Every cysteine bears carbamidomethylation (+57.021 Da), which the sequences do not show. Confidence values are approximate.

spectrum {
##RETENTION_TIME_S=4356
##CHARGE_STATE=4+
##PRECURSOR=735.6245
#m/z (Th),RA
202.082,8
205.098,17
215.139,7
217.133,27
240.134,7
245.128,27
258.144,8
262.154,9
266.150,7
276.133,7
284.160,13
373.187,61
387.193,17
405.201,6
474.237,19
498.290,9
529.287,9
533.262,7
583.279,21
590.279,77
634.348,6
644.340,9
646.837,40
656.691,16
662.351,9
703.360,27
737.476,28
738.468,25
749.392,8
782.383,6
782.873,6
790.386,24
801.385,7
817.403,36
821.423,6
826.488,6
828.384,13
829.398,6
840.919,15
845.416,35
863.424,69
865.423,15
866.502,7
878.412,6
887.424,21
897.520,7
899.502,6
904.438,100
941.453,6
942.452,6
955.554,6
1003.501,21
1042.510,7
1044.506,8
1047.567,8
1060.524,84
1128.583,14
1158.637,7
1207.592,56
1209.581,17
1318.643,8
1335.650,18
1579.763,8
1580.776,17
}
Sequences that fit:
  FGLSSGLSNPVSLTPFQFGVSNLGQEEK 0.99
Chemical formula: C132H203N33O43
Calculated mass: 2938.4713 Da
Bond coverage: 16 of 27
Protein's organism: Homo sapiens
Neutral mass: 2938.469 Da
Residues the ladder does not order: F1-G2, L3-L7, P10-L13, P15-F16, E26-K28
Matched peaks: 904.438 y8+ | 1060.524 y10+ | 590.279 y5+ | 863.424 b9+ | 373.187 internal PFQ | 1207.592 y11+ | 817.403 y7+ | 845.416 b9-H2O+ | 703.360 y6+ | 217.133 internal PF-CO | 245.128 internal PF | 790.386 y14++ | 1003.501 y9+ | 887.424 y8-NH3+ | 474.237 b5-H2O+ | 1335.650 y12+ | 205.098 b2+ | 387.193 y3-H2O+ | 840.919 y15++ | 1128.583 b12-H2O+ | 284.160 internal PVS | 662.351 b7+ | 498.290 internal PVSLT | 644.340 b7-H2O+ | 1579.763 y14+ | 258.144 y2-H2O+ | 749.392 b8+ | 202.082 internal SN | 1318.643 y12-NH3+ | 1042.510 b11-NH3+ | 266.150 internal PVS-H2O | 276.133 internal FQ | 215.139 internal LT | 533.262 y4+ | 405.201 y3+ | 942.452 b10-H2O+

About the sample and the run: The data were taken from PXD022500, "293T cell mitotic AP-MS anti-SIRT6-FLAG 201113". This sample is of Homo sapiens origin. Experimental condition: strain: HEK293T; material: cells; treatment: paclitaxel (mitotic arrest); time: mitosis; medium: DMEM with 10% fetal bovine serum; extract: anti-FLAG immunoprecipitation, in-gel digest. Digestion of the proteins employed trypsin. Instrument and fragmentation method: Q Exactive HF, HCD.